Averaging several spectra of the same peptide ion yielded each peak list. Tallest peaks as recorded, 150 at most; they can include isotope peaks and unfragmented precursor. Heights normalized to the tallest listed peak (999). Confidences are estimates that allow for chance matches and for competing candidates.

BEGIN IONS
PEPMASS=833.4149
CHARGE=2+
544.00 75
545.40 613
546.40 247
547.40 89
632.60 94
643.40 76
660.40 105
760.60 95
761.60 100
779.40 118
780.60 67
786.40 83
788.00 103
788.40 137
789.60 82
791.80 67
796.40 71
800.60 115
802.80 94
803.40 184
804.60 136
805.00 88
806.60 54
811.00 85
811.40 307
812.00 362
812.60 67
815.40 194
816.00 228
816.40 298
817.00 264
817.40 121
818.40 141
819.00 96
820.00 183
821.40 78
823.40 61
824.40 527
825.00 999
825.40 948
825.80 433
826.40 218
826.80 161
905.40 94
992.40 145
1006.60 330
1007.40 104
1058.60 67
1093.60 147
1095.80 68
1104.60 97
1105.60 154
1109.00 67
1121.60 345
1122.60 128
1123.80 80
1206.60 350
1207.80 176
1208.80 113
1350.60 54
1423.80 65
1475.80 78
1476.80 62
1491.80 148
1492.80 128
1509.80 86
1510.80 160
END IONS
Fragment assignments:
m/z 825.40: precursor-NH3++
m/z 545.40: y5
m/z 824.40: precursor-H2O++
m/z 1206.60: y11
m/z 1121.60: b10
m/z 1006.60: y9
m/z 546.40: y5 iso1
m/z 815.40: b8-NH3
m/z 1105.60: y10
m/z 1491.80: b14
m/z 992.40: b9
m/z 1122.60: b10 iso1
m/z 1492.80: b14 iso1
m/z 660.40: b6
m/z 1007.40: y9 iso1
m/z 1104.60: b10-NH3
m/z 905.40: y8
m/z 1509.80: y14
m/z 643.40: b6-NH3
m/z 1350.60: a13
Peptide: RSSETVTAC[Carbamidomethyl]EGSILR [confident, 99%]
Chemical formula: C66H116N22O26S | Explained intensity: 41% | Bonds covered: 8 of 14 | Order not shown by the fragments: S2-E4, A8-C9, G11-L14

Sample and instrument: The sample derives from Danio rerio. Tandem mass spectra were obtained by CID. Expect fragment mass errors of up to 0.5 m/z.